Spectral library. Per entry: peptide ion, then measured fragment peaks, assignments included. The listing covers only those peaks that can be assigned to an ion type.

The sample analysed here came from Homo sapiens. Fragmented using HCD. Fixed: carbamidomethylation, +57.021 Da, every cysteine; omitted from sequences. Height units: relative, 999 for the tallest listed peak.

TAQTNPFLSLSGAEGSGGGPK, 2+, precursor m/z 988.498
120.082 125 imm F
173.094 112 b2
212.104 115 NP internal
230.115 91 QT internal
245.131 82 PF internal
301.153 196 b3
326.149 88 QTN-18 internal
344.159 82 QTN internal
358.213 112 y4
384.191 133 b4-18
402.201 119 b4
415.237 103 y5
498.234 200 b5-18
499.220 150 b5-17
516.244 126 b5
559.289 260 y7
688.331 166 y8
730.880 106 y16^2
743.341 99 b7-17
759.367 90 y9
816.390 400 y10
903.425 648 y11
1016.509 320 y12
1103.541 995 y13
1216.629 280 y14
1363.705 98 y15
1460.751 999 y16
1574.802 108 y17
How sure: 99%